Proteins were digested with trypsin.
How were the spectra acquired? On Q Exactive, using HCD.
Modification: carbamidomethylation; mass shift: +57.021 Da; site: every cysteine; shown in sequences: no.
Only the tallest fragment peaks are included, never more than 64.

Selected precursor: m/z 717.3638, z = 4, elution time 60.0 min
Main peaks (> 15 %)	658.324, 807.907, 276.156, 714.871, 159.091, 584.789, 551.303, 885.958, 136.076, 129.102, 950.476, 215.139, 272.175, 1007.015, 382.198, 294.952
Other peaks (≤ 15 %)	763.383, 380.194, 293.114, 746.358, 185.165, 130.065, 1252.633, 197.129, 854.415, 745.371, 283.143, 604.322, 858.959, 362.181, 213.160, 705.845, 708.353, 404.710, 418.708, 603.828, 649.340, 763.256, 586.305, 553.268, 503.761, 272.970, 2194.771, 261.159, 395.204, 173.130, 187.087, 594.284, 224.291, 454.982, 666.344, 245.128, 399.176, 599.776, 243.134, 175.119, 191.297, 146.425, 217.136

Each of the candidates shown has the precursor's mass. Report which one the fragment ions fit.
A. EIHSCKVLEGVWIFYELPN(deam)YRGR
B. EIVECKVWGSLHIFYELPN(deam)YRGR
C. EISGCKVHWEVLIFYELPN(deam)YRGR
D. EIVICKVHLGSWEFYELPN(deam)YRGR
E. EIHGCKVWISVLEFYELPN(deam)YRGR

A - EIHSCKVLEGVWIFYELPN(deam)YRGR. Series b and y, matched ions: 16 for A, 11 for B, 10 for C, 9 for D and 10 for E.

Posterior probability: 0.99
Annotation:
  136.076 Y immonium
  159.091 W immonium
  175.119 y1
  185.165 VL-CO internal
  213.160 VL internal
  215.139 a2
  243.134 b2
  261.159 IF internal
  276.156 y4++
  293.114 YE internal
  362.181 b3-H2O
  380.194 b3
  382.198 y6++
  418.708 b7-H2O++
  551.303 y4
  553.268 IFYE internal
  584.789 y9++
  658.324 y10++
  714.871 y11++
  746.358 y6-NH3
  763.383 y6
  807.907 y12++
  854.415 b7
  885.958 y14++
  950.476 y15++
  1007.015 y16++
  1252.633 b11